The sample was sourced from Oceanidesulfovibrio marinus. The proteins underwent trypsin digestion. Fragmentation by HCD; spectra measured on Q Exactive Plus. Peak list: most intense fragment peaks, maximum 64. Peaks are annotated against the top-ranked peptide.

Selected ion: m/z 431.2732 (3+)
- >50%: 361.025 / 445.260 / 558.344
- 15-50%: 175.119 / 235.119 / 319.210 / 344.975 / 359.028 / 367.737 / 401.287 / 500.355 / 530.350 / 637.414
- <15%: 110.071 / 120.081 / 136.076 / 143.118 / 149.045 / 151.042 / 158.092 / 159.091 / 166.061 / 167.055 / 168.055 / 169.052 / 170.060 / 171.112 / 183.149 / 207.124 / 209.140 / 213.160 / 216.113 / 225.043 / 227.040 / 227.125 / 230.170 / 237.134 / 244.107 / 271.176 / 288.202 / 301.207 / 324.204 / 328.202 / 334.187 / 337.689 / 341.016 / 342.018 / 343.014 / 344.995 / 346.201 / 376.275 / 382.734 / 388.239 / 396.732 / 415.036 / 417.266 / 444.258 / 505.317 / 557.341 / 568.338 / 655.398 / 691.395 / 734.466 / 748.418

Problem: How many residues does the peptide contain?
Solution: Residue count: 10.

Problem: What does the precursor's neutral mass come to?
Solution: Mass (neutral) 1290.798 Da, computed as (m/z − 1.00728) × 3.

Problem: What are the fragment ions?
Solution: 110.071 (H immonium); 143.118 (int. GI-CO); 158.092 (y1-NH3); 171.112 (int. GI); 175.119 (y1); 207.124 (int. PH-CO); 209.140 (int. HV-CO); 213.160 (int. VL); 230.170 (cleaved tag); 235.119 (int. PH); 237.134 (int. HV); 271.176 (y2-NH3); 288.202 (y2); 301.207 (b1); 319.210 (y5++); 334.187 (int. PHV); 367.737 (y6++); 388.239 (b2); 396.732 (b6++); 401.287 (y3); 417.266 (a3); 445.260 (b3); 500.355 (y4); 530.350 (a4); 558.344 (b4); 637.414 (y5); 655.398 (b5); 734.466 (y6)

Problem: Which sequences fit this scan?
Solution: [TMT6plex]-ASGIPHVLLR
Match confidence: 99%

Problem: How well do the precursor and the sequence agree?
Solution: Theory gives m/z 431.2731; the error is then +0.2 ppm.

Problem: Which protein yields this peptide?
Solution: SDR family oxidoreductase (E8L03_11170, A0ABX6NFR1), residues 127 to 136; number of other genes with the same peptide: 1.